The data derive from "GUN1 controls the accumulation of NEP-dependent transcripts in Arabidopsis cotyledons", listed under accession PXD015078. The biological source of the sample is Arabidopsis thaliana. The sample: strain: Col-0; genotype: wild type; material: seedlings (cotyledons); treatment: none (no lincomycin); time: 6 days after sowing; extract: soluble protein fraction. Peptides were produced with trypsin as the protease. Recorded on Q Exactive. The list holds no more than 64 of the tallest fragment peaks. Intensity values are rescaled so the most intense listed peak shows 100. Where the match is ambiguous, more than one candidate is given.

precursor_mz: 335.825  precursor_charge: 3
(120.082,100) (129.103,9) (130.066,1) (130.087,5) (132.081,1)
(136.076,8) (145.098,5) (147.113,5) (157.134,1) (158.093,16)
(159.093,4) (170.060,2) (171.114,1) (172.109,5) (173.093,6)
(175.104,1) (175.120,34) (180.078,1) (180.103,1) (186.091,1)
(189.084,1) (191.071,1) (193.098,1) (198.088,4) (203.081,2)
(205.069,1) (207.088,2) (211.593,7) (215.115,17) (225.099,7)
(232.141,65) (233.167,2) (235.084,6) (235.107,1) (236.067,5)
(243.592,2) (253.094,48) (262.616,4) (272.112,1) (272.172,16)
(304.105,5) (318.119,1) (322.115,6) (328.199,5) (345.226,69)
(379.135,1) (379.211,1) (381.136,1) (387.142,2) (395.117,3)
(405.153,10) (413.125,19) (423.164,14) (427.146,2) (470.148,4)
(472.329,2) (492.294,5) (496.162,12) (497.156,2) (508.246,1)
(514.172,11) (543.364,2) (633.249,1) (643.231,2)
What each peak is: y1 +R 175.120, y2 +G 232.141, y3 +I 345.226, y4 +F 492.294, b2 +DH 253.094, b3 +C(+57.02) 413.125, b4 +T 514.172, y1-17 158.093, y2-17 215.115, y3-17 328.199, b2-18 235.084, b3-18 395.117, b4-18 496.162, b5-18 643.231, a2 225.099, internal-IG 171.114, imm. F 120.082
Candidate: DHC(+57.02)TFIGR - 99%
PTMs: carbamidomethylation on C3 | Monoisotopic mass: 1004.4498 Da | Bonds covered: 6 of 7 | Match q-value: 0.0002 | Measured neutral mass: 1004.453 Da